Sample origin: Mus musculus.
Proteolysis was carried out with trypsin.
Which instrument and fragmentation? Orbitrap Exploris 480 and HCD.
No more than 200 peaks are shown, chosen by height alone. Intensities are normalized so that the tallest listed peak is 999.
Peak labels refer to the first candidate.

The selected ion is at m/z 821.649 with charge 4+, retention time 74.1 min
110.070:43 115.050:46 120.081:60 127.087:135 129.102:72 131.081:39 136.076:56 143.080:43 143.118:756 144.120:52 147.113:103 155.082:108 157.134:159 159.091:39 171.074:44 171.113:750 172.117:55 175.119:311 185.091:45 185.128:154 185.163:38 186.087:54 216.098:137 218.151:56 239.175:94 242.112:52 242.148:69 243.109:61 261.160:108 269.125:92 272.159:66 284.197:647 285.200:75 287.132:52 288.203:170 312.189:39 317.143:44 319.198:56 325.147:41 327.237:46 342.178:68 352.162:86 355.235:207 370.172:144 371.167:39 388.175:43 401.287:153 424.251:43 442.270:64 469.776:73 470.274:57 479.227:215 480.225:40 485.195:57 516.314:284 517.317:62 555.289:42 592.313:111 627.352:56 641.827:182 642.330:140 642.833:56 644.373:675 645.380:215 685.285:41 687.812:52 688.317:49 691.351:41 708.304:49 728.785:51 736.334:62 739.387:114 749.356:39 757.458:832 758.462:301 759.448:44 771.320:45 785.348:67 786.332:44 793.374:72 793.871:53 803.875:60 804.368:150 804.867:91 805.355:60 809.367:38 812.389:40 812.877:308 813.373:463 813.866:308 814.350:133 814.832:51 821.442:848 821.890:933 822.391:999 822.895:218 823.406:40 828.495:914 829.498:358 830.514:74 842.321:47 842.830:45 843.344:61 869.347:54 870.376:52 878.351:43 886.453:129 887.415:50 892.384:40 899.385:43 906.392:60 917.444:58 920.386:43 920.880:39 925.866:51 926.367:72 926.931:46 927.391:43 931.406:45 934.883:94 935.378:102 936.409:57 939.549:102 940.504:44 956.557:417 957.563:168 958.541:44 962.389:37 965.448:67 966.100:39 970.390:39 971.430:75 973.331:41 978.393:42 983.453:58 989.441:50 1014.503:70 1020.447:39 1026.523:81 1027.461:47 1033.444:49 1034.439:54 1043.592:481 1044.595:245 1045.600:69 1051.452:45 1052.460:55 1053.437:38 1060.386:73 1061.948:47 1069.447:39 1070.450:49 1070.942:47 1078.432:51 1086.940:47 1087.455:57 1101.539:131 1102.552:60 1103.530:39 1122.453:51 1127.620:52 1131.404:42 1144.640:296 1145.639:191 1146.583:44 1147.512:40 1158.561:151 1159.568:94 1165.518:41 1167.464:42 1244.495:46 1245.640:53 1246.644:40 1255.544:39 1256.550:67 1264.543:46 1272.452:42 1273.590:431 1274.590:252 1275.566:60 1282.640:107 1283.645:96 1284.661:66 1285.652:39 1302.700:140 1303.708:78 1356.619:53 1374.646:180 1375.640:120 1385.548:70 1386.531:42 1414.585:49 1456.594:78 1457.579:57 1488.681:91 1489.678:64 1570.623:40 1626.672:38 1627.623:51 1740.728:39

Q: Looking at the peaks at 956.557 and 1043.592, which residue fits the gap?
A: Here the gap is 87.035, a match for serine (S) with its residue mass of 87.032.

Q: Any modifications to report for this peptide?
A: No, nothing to report.

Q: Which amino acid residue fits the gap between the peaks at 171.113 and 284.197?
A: The residue mass of leucine or isoleucine (L/I) is 113.084, which matches the gap of 113.084.

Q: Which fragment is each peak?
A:
* 175.119 = y1
* 288.203 = y2
* 401.287 = y3
* 516.314 = y4
* 644.373 = y5
* 757.458 = y6
* 828.495 = y7
* 956.557 = y8
* 1043.592 = y9
* 1144.640 = y10
* 1302.700 = y12
* 171.113 = b2
* 284.197 = b3
* 355.235 = b4
* 442.270 = b5
* 627.352 = y5-17
* 469.776 = y8-18^2
* 424.251 = b5-18
* 785.348 = b8-17
* 1027.461 = b10-18
* 1255.544 = b25-17^2
* 143.118 = a2
* 327.237 = a4
* 115.050 = GG internal
* 157.134 = LA-28 internal
* 185.128 = LA internal
* 186.087 = GQ internal
* 216.098 = SQ internal
* 242.148 = IQ internal
* 243.109 = GGQ internal
* 272.159 = LAS internal
* 317.143 = TSQ internal
* 110.070 = immonium H
* 144.120 = a2 iso1
* 172.117 = b2 iso1
* 285.200 = b3 iso1
* 470.274 = y8-18^2 iso1
* 517.317 = y4 iso1
* 645.380 = y5 iso1
* 758.462 = y6 iso1
* 829.498 = y7 iso1
* 957.563 = y8 iso1
* 1044.595 = y9 iso1
* 1045.600 = y9 iso2
* 1145.639 = y10 iso1
* 1303.708 = y12 iso1

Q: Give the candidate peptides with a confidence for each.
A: AVLASMDNENMHTPDIGGQGTTSQAIQDIIR
Estimated confidence: 0.99

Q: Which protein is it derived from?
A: Isocitrate dehydrogenase [NAD] subunit gamma 1, mitochondrial (Idh3g, P70404), residues 351 to 381.

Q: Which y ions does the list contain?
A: y1, y2, y3, y4, y5, y6, y7, y8, y9, y10 and y12.

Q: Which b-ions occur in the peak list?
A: b2, b3, b4 and b5.